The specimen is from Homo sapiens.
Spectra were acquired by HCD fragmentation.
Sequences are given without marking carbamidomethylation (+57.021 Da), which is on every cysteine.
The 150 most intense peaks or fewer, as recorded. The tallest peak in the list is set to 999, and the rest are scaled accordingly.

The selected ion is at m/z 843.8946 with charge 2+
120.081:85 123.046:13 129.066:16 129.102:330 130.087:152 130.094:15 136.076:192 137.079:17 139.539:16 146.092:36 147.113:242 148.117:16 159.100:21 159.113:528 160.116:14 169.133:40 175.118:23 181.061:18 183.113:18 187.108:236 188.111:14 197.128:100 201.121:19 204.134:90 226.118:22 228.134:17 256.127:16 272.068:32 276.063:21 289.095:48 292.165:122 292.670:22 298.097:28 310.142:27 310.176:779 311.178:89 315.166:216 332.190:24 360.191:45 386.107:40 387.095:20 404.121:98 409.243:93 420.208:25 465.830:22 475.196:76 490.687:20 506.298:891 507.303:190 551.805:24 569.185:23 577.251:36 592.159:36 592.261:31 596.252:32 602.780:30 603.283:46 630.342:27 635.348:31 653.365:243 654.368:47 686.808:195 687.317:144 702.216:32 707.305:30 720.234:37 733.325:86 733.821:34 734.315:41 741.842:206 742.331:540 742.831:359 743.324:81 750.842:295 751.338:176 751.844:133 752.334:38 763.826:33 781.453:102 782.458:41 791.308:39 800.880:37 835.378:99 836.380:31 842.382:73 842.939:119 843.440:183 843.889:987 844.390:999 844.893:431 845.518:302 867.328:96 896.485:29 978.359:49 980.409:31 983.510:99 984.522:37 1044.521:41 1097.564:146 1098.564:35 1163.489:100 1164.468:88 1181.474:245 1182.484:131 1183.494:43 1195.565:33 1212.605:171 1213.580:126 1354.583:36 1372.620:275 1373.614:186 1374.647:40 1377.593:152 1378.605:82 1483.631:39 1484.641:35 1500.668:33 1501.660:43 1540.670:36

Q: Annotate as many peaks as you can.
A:
y1: 147.11
y2: 310.18
y3: 409.24
y4: 506.30
y5: 653.37
y6: 781.45
y7: 896.49
y8: 983.51
y9: 1097.56
y11: 1372.62
y11++: 686.81
y12: 1500.67
y12++: 750.84
b2: 187.11
b3: 315.17
b4: 475.20
b7: 791.31
b10: 1181.47
b12: 1377.59
b13: 1540.67
y1-H2O: 129.10
y1-NH3: 130.09
y2-H2O: 292.17
y10-NH3: 1195.57
y12-NH3: 1483.63
y12-H2O++: 741.84
y12-NH3++: 742.33
b10-H2O: 1163.49
b10-NH3: 1164.47
a2: 159.11
parent-NH3++: 835.38
parent++: 843.89
int PV-CO: 169.13
int PV: 197.13
int VQ: 228.13
int CD: 276.06
int QC: 289.10
int PVY: 360.19
int QCD: 404.12
imm F: 120.08
imm Y: 136.08
imm Y M+1: 137.08
y1 M+1: 148.12
a2 M+1: 160.12
b2 M+1: 188.11
y2 M+1: 311.18
y4 M+1: 507.30
y5 M+1: 654.37
y12-NH3++ M+1: 742.83
y12++ M+1: 751.34
y12++ M+2: 751.84
y6 M+1: 782.46
parent++ M+1: 844.39
parent++ M+2: 844.89
y9 M+1: 1098.56
b10 M+1: 1182.48
b10 M+2: 1183.49
y11 M+1: 1373.61
b12 M+1: 1378.61
y12-NH3 M+1: 1484.64
y12 M+1: 1501.66

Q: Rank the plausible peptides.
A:
1. SVQCDNSDKFPVYK, 99%

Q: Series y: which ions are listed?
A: y1, y2, y3, y4, y5, y6, y7, y8, y9, y11 and y12.

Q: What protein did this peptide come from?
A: Platelet glycoprotein Ib alpha chain (GP1BA, P07359), residues 261 to 274.

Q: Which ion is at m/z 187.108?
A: m/z 187.108, ion b2, the first 2 residues (SV), charge 1+.

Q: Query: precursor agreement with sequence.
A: Theory gives m/z 843.8932; the error is then +1.6 ppm.